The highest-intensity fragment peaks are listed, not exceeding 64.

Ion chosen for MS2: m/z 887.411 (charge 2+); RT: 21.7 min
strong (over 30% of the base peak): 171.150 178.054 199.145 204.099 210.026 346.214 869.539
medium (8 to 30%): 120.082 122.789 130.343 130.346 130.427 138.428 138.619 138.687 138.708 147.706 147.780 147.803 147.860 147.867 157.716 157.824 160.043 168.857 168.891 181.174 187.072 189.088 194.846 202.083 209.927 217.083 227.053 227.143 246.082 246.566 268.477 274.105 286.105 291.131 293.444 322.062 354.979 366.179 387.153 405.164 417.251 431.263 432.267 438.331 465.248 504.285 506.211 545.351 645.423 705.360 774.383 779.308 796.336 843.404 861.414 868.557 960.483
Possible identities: {"VVFASNSSSVTSTDTSNA": "90%"}
PTMs: none | Elemental formula: C72H116N20O32 | Calculated monoisotopic mass: 1772.8065 Da | Taxon: Kuenenia stuttgartiensis | Measured neutral mass: 1772.807 Da | Peptide ends: one end was not made by the enzyme | Order not shown by the fragments: N6-S7, S8-V10, T11-T15, N17-A18
Assigned peaks:
ion	m/z
y2	204.099
y3	291.131
y8	796.336
b2	199.145
b3	346.214
b4	417.251
b5	504.285
b7	705.360
y2-17	187.072
y3-17	274.105
y8-17	779.308
b8-18	774.383
b9-18	861.414
b10-18	960.483
a2	171.150
internal-TSTD	405.164
imm. F	120.082

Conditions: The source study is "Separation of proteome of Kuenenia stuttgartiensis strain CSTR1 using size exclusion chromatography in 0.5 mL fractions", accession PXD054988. Species of origin: Candidatus Kuenenia stuttgartensis. The sample: run type: fraction series; strain: CSTR1; material: cell extract; extract: size exclusion fraction F4 (0.5 mL); fraction: F4. The peptides come from proteins digested with trypsin. The instrument in this experiment was Orbitrap Fusion; ions were fragmented by HCD.